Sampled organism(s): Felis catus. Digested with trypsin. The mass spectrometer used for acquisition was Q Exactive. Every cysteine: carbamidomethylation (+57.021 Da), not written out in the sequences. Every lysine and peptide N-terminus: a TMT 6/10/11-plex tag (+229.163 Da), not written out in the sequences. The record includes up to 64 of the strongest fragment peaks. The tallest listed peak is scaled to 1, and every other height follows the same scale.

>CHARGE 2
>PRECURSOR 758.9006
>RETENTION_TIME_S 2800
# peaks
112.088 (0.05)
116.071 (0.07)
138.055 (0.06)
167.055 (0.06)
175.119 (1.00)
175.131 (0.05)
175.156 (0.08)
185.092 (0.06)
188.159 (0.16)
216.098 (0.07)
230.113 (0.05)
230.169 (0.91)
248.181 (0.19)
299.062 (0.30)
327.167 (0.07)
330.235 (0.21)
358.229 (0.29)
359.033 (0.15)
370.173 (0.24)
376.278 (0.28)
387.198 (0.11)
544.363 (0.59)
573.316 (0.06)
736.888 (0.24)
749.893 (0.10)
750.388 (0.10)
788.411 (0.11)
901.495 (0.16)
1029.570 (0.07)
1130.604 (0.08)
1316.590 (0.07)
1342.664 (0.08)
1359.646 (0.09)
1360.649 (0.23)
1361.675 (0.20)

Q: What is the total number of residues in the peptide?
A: Peptide length = 11 residues.

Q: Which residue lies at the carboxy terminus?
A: Arginine, symbol R.

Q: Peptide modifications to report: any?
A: No, there is none to report.

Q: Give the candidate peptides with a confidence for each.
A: QTNTNLQTPDR - very strong

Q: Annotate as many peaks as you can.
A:
ion	m/z
immonium R-NH3	112.088
y1	175.119
tag ion	230.169
int. QTP	327.167
a1	330.235
b1	358.229
y3-NH3	370.173
y3	387.198
b3	573.316
prec-H2O^2	749.893
prec-NH3^2	750.388
b5	788.411
b6	901.495
b7	1029.570
b8	1130.604
b10	1342.664

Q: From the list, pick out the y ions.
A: y1 and y3.